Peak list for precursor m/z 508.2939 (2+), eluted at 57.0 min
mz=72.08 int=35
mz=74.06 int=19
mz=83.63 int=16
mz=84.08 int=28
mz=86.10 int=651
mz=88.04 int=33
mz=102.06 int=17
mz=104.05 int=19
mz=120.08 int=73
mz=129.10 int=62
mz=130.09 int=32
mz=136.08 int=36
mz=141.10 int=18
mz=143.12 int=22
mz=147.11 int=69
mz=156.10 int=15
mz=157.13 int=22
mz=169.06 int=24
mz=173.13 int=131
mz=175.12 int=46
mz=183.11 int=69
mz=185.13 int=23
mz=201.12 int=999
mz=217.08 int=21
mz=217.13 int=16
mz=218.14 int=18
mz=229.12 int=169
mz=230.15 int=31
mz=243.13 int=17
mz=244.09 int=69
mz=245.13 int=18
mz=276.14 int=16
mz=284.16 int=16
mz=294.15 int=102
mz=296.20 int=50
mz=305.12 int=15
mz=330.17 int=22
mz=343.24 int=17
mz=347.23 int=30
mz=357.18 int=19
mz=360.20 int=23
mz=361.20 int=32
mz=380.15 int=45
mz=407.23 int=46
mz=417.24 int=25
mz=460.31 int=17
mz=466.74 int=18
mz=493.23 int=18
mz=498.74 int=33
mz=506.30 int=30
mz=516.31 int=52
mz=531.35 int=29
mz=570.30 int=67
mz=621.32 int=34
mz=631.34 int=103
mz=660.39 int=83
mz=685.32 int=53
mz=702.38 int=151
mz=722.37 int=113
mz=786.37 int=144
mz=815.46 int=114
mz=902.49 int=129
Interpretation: ISLADVLER
Probability: 99%
Also possible: none found
Formula: C44H78N12O15
Theoretical neutral mass: 1014.5710 Da
Mass error: +2.2 ppm
Intensity explained: 60%
Bond coverage: 7 of 8
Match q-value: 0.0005
Protein match: Aminopeptidase (PSYICH_LOCUS3205, A0A9P0G6J7)
Residues the ladder does not order: L7-E8
Peak identities: {"y1": 175.12, "y3": 417.24, "y4": 516.31, "y5": 631.34, "y6": 702.38, "y7": 815.46, "y8": 902.49, "b2": 201.12, "b2-H2O": 183.11, "b3-H2O": 296.20, "a2": 173.13, "int(LA-CO)": 157.13, "int(LA)": 185.13, "int(LE)": 243.13, "immonium V": 72.08, "immonium L/I": 86.10, "immonium D": 88.04, "immonium E": 102.06}

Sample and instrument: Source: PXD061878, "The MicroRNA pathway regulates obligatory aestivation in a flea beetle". Taxon: Psylliodes chrysocephalus. The sample: material: whole body, adult females (pool of 4). The proteins were cleaved with trypsin. How were the spectra acquired? On Q Exactive, using HCD.